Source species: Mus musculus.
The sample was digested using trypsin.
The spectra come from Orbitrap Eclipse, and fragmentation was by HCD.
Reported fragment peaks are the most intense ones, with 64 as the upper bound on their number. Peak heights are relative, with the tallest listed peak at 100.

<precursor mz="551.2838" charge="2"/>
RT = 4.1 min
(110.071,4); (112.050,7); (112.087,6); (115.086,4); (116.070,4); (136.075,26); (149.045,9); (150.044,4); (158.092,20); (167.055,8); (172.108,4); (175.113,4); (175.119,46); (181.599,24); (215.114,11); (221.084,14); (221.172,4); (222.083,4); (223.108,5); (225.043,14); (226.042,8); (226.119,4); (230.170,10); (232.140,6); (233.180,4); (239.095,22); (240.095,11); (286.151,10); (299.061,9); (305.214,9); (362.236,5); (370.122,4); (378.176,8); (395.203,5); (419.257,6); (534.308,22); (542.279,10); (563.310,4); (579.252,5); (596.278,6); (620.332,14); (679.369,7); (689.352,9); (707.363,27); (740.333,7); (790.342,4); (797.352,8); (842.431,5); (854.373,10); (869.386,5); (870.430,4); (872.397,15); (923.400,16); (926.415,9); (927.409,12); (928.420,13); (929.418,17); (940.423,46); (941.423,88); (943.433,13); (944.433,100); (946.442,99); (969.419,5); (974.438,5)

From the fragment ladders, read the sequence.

From precursor m/z 551.2838 and charge 2+, the neutral mass comes to 1100.553 Da.

Here is the y series, read from the C-terminus and starting from water plus a proton (19.018):
y1 175.119: +156.101 = R
y2 232.140: +57.021 = G
y3 395.203: +163.063 = Y
y ion 596.278: +201.075 = a gap (could be N + S, in either order)
y ion 740.333: +144.055 = a gap (could be G + S, in either order)
Last y -> MH+ (whole peptide): 361.23 = G with the terminal +304.21

The b ladder begins at 1.007 (a proton) and is read from the N-terminus:
b1 362.236: +361.229 = G with the terminal +304.21
b2 419.257: +57.021 = G
b4 563.310: +144.053 = a gap (could be G + S, in either order)
b5 620.332: +57.022 = G
b6 707.363: +87.031 = S
b7 870.430: +163.067 = Y
Step from the final b ion to the whole peptide (MH+ - H2O): 213.12 = a gap (could be G + R, or N + V, in either order)

The complement of y 596.278 lies 87.03 from b 419.257: S
The complement of y 596.278 lies 57.02 from b 563.310: G

[TMTpro]-GGSGGSYGR, calculated mass 1100.554 Da, is the peptide that was matched.

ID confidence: firm, 99%
Peak annotations: y1 175.12, y2 232.14, y3 395.20, y6 596.28, y8 740.33, b1 362.24, b2 419.26, b4 563.31, b5 620.33, b6 707.36, b7 870.43, y1-NH3 158.09, y2-NH3 215.11, y3-NH3 378.18, y6-NH3 579.25, b6-H2O 689.35, a6 679.37, a7 842.43, parent-H2O^2 542.28, R-NH3 immonium 112.09, Y immonium 136.08, cleaved tag 305.21